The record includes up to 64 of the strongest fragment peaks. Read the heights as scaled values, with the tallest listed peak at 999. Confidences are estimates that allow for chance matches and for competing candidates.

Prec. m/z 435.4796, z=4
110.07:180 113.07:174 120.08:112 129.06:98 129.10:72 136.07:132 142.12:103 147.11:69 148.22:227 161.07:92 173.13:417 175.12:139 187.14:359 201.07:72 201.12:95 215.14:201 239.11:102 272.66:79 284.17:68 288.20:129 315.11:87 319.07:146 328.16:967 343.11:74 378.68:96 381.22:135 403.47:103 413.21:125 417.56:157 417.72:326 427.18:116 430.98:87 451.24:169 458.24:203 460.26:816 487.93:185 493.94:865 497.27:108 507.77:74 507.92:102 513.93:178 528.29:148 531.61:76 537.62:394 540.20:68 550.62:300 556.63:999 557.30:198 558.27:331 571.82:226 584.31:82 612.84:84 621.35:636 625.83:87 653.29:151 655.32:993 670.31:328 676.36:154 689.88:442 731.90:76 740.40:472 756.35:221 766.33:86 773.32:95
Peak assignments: y1 +K = 147.11 | y5²⁺ = 272.66 | y10²⁺ = 571.82 | y11²⁺ +V = 621.35 | y12²⁺ +H = 689.88 | y12³⁺ = 460.26 | y13²⁺ +T = 740.40 | y13³⁺ = 493.94 | y14³⁺ +M = 537.62 | y14⁴⁺ = 403.47 | y15³⁺ +G = 556.63 | b2 +AG = 129.06 | b12²⁺ = 676.36 | b12³⁺ = 451.24 | y1-H2O = 129.10 | y11-NH3²⁺ = 612.84 | y13-NH3²⁺ = 731.90 | b8-H2O²⁺ = 417.72 | precursor-H2O⁴⁺ = 430.98 | int TH = 239.11 | imm(H) = 110.07
Call: AGMTHVVRDLDRPGSK
Reliability: high
PTMs: none
Chemical formula: C72H123N25O23S
Precursor mass error: -3.0 ppm
Share of listed intensity explained: 44%
Cleavages seen: 9 of 15
Residues whose order the peaks leave open: V7-D11, P13-S15

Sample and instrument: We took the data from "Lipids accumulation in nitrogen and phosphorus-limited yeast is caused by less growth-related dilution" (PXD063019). The study covers Yarrowia lipolytica and Rhodotorula toruloides. Experimental condition: strain: IFO0880; material: cells; method: label-free data-dependent acquisition, Orbitrap Fusion Lumos. Protein cleavage by trypsin. Frag. method: HCD.